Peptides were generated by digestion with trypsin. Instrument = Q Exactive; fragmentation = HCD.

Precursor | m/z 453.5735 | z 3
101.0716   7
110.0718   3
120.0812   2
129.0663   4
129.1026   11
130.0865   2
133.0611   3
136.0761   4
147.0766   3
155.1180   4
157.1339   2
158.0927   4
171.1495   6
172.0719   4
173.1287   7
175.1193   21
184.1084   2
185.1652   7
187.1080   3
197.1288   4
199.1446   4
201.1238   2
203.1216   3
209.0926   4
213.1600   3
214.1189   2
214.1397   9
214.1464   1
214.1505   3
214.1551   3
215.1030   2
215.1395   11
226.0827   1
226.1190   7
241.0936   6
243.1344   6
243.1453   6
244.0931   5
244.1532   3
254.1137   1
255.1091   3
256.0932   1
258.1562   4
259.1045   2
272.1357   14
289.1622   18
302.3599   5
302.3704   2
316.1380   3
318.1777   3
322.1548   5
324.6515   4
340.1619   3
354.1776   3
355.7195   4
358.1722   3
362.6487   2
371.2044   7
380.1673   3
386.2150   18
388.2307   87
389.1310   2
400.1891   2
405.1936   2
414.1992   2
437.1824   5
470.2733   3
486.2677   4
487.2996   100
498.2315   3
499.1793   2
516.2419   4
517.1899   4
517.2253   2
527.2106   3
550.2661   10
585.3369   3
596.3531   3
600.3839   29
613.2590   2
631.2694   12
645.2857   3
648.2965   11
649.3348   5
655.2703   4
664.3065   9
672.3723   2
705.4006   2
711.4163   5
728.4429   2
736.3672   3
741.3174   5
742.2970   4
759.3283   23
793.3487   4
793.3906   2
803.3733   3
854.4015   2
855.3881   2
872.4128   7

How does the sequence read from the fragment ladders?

With a charge of 3+, the precursor at m/z 453.5735 amounts to 1357.699 Da as a neutral molecule.

The y-ion series, read from the C-terminus, with a start of 19.018 (water plus a proton):
y1 175.1193: +156.1015 = R
y2 289.1622: +114.0429 = N
y3 388.2307: +99.0685 = V
y4 487.2996: +99.0689 = V
y5 600.3839: +113.0843 = L/I
y6 728.4429: +128.0590 = Q
MH+ exceeds the last y ion by 630.26, corresponding to an unassigned stretch

The b series goes from the N-terminus, and its starting value is a proton (1.007):
b2 243.1453: +242.1380 = a gap, perhaps E + L/I, or K + N
b3 358.1722: +115.0269 = D
b5 516.2419: +158.0697 = a gap, perhaps A + S, or G + T
b6 631.2694: +115.0275 = D
b7 759.3283: +128.0589 = Q
b8 872.4128: +113.0845 = L/I

From these steps alone: <gap 242.1380>D<gap 158.0697>DQLVVNR. I and L are not distinguished.

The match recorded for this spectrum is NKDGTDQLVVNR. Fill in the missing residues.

242.1380 Da is NK, whose residues add up to 242.138.
158.0697 Da is GT, whose residues add up to 158.069.
Whole peptide: calculated 1357.695 Da, measured 1357.699.

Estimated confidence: secure
What each peak is: y1 (175.1193), y2 (289.1622), y3 (388.2307), y4 (487.2996), y4^2+ (244.1532), y5 (600.3839), y6 (728.4429), b2 (243.1453), b3 (358.1722), b5 (516.2419), b6 (631.2694), b6^2+ (316.1380), b7 (759.3283), b7^2+ (380.1673), b8 (872.4128), y1-NH3 (158.0927), y2-NH3 (272.1357), y3-NH3 (371.2044), y4-NH3 (470.2733), y6-NH3 (711.4163), b2-NH3 (226.1190), b3-H2O (340.1619), b5-H2O (498.2315), b6-H2O (613.2590), b7-H2O (741.3174), b7-NH3 (742.2970), b8-H2O (854.4015), b8-NH3 (855.3881), internal VV-CO (171.1495), internal LV-CO (185.1652), internal VV (199.1446), internal LV (213.1600), internal VN (214.1189), internal DQ (244.0931), internal DGTD (389.1310), imm Q (101.0716)